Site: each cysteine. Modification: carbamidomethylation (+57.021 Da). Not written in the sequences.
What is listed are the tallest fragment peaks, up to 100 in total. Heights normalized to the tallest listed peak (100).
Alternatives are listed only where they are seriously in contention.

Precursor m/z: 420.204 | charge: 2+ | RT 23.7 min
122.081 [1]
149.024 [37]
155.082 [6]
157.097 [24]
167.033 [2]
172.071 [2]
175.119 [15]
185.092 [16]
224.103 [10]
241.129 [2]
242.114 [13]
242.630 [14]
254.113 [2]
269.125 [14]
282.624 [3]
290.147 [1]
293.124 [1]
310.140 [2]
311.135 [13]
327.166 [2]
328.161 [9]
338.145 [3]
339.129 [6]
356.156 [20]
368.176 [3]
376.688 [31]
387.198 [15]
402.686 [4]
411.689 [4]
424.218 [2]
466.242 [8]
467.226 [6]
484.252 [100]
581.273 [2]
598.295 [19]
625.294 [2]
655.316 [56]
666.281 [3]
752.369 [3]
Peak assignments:
mz,ion
175.119,y1
290.147,y2
387.198,y3
484.252,y4
242.630,y4++
598.295,y5
655.316,y6
328.161,y6++
752.369,y7
376.688,y7++
185.092,b2
242.114,b3
356.156,b4
466.242,y4-H2O
467.226,y4-NH3
581.273,y5-NH3
368.176,y7-NH3++
224.103,b3-H2O
338.145,b4-H2O
339.129,b4-NH3
157.097,a2
411.689,prec-NH3++
155.082,int(PG)
172.071,int(GN)
269.125,int(PGN)
310.140,int(PPD)
Putative IDs:
- SPGNPPDR: high
Chemical formula: C34H54N12O13; Matched intensity: 84%; Order not shown by the fragments: none

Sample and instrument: Organism: Homo sapiens. The data were collected using HCD fragmentation.